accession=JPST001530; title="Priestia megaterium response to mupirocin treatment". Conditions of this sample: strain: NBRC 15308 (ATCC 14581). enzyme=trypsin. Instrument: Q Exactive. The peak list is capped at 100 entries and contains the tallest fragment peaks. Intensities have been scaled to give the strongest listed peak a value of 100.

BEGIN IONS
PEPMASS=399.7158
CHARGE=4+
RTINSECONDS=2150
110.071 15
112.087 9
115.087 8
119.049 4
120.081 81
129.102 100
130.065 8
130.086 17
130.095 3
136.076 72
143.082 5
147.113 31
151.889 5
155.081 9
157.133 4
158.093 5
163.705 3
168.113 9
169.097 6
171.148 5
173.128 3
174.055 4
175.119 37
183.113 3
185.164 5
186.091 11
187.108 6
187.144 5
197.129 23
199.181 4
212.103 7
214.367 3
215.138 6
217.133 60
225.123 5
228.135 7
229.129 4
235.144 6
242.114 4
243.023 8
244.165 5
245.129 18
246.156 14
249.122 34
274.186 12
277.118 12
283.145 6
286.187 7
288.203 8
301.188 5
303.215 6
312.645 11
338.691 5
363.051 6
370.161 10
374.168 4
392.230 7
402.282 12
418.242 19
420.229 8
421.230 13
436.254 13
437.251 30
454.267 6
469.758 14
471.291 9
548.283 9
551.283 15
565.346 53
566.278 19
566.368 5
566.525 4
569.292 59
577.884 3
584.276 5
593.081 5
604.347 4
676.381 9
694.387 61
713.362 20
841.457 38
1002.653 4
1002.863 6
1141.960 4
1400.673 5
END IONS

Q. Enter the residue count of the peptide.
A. It has 13 residues.

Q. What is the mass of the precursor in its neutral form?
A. By the relation M = (m/z − 1.00728) × 4, M is 1594.834 Da.

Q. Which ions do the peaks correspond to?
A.
imm R-NH3: 112.09
imm F: 120.08
y1-H2O: 129.10
y1-NH3: 130.09
imm Y: 136.08
y1: 147.11
internal-AP: 169.10
a2: 215.14
internal-PF-CO: 217.13
b2-H2O: 225.12
internal-PF: 245.13
internal-FE-CO: 249.12
internal-FE: 277.12
y2-NH3: 286.19
y2: 303.22
y5-H2O++: 338.69
internal-PFE: 374.17
y3: 402.28
y6++: 421.23
b4-H2O: 454.27
y7++: 469.76
internal-EYVR: 548.28
y4: 565.35
b5-H2O: 569.29
y5-H2O: 676.38
y5: 694.39
y6: 841.46

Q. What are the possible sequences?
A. ELKTDAPFEYVRK, near certain, 99%

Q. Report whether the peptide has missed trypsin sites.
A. No cut occurred after K3 and R12, so the count is 2.

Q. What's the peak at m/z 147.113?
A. The peak at m/z 147.113 belongs to y1, i.e. the last residue (K), charge 1+.